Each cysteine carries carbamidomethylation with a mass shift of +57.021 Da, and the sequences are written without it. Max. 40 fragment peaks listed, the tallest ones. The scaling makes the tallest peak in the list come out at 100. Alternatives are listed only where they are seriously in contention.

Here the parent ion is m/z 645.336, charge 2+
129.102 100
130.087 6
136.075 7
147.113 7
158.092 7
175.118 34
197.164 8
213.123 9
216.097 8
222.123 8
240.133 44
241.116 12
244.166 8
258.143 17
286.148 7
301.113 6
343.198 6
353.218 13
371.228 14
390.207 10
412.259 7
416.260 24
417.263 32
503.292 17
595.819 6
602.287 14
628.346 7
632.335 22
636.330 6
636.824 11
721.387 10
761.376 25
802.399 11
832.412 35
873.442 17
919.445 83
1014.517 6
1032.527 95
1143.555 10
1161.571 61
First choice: KELSAEELSQR (0.99)
Chemical formula: C53H92N16O21; Monoisotopic mass: 1288.6623 Da; Intensity explained: 65%; Bonds covered: 9 of 10; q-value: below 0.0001; From protein: Eukaryotic translation initiation factor 4 gamma 3 (Eif4g3, Q80XI3); Residues the ladder does not order: S9-Q10
Peak annotations:
175.12 → y1
390.21 → y3
503.29 → y4
632.34 → y5
761.38 → y6
832.41 → y7
919.45 → y8
1032.53 → y9
1161.57 → y10
258.14 → b2
371.23 → b3
158.09 → y1-NH3
286.15 → y2-NH3
1014.52 → y9-H2O
1143.56 → y10-H2O
240.13 → b2-H2O
241.12 → b2-NH3
353.22 → b3-H2O
636.33 → parent-H2O 2+
636.82 → parent-NH3 2+
216.10 → internal SQ

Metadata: organism=Mus musculus. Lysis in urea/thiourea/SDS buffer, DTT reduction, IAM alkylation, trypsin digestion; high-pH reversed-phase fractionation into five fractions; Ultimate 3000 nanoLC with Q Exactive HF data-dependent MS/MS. Sample conditions: material: male germ cells; time: round spermatids; fraction: fraction 1. Digestion of the proteins employed trypsin. The peptide ions were fragmented by HCD; the mass spectrometer was Q Exactive HF.